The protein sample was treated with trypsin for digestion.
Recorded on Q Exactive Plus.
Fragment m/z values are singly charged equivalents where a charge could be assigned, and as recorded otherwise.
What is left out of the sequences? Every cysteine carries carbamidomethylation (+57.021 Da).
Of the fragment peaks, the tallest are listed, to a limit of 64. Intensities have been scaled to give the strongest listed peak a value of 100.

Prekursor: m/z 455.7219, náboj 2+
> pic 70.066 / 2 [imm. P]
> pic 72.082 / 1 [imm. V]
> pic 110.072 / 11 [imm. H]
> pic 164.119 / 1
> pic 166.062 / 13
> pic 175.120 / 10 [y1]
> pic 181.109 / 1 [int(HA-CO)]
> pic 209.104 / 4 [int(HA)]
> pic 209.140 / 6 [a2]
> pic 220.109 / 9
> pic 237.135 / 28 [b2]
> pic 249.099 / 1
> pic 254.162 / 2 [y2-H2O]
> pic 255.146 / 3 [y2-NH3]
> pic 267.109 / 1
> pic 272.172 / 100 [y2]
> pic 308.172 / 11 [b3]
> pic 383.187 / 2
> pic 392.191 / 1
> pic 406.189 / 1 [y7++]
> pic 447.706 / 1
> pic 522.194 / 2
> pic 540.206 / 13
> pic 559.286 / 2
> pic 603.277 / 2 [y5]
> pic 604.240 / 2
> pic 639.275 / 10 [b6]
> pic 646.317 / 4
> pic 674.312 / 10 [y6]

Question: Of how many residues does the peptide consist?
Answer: 8 residues in total.

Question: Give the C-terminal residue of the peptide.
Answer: R, that is, arginine.

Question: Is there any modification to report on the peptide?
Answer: No.

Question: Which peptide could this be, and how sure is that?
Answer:
1) VHASEDPR (prob. 99%)

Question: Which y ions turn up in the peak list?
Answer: y1, y2, y5, y6 and y7.

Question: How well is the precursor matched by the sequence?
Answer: Theory gives m/z 455.7225; the error is then -1.3 ppm.